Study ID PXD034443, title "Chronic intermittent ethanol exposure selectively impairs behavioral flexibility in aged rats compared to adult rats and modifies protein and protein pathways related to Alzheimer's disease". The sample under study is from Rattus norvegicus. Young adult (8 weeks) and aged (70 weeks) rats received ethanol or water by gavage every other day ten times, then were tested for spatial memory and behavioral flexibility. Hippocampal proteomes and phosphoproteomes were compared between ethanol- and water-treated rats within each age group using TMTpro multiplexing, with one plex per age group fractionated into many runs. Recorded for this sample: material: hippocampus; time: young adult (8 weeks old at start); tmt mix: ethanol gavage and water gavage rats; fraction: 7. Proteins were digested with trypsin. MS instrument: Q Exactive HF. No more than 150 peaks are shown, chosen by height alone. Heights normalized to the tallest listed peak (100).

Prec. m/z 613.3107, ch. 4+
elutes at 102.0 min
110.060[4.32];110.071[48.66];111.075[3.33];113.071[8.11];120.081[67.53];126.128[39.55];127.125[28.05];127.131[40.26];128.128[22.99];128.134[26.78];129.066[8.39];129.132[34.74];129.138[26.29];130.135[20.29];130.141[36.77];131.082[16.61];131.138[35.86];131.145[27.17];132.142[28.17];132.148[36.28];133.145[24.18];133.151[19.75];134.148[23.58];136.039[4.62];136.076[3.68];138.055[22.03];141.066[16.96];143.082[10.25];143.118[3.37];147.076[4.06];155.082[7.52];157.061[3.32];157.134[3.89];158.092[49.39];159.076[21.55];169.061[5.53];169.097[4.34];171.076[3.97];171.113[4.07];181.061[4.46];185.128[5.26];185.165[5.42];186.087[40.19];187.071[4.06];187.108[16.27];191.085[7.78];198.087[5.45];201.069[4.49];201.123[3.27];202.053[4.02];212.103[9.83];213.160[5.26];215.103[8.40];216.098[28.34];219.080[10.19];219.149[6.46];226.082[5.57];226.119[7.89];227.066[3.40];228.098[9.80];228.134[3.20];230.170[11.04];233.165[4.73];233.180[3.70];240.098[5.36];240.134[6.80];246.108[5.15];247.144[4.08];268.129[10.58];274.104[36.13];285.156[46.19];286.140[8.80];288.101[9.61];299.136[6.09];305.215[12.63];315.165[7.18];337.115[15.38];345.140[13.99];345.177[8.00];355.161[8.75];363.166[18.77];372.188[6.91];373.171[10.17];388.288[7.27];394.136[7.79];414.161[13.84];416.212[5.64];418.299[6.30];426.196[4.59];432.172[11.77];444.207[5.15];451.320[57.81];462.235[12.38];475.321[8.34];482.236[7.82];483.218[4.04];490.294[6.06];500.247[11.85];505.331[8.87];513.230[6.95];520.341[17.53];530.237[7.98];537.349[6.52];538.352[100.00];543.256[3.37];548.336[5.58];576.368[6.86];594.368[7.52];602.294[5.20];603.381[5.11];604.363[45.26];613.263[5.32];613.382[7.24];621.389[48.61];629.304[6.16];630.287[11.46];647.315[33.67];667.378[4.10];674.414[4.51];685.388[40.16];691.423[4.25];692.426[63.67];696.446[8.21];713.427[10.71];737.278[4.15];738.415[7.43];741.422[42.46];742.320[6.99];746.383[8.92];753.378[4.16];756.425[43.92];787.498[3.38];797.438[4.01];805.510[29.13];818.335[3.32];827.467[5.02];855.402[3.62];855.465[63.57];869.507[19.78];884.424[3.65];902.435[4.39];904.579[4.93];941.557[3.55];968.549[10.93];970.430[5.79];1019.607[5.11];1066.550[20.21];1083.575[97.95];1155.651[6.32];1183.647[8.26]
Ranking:
- NAVSQFVSSMSASADVLAM(ox)SK(tmtpro)	high
Mods: oxidation on M19 and a TMTpro tag on K21
Explained intensity: 59%
Cleavages seen: 11 of 20
Source protein: Cytochrome b-c1 complex subunit Rieske, mitochondrial (Uqcrfs1, P20788)
Organism: Rattus norvegicus
Neutral mass: 2449.214 Da
Order not fixed by the main ion series: N1-A2, S8-V16
Identified fragments:
538.352  y2
120.081  imm(F)
692.426  y4-CH4SO
451.320  y1
158.092  a2
621.389  y3-CH4SO
285.156  b3
756.425  y4
127.131  tag reporter
186.087  b2
685.388  y3
126.128  tag reporter
130.141  tag reporter
132.148  tag reporter
274.104  int(SAD)
131.138  tag reporter
129.132  tag reporter
647.315  b6
805.510  y5-CH4SO
132.142  tag reporter
127.125  tag reporter
131.145  tag reporter
128.134  tag reporter
129.138  tag reporter
133.145  tag reporter
134.148  tag reporter
128.128  tag reporter
130.135  tag reporter
869.507  y5
133.151  tag reporter
363.166  int(SQF)
520.341  y2-H2O
345.140  int(ASAD)
305.215  tag ion
462.235  int(VSQF)
500.247  b5
630.287  b6-NH3
268.129  b3-NH3
373.171  int(SADV)
228.098  int(SAS-H2O)
746.383  b7
286.140  int(ADV)
355.161  b4-NH3
482.236  b5-H2O
738.415  y4-H2O
315.165  int(VSQ)
372.188  b4
629.304  b6-H2O
169.061  b2-NH3
246.108  int(SAS)
1019.607  y7-CH4SO
904.579  y6-CH4SO
902.435  b9-H2O
667.378  y3-H2O
483.218  b5-NH3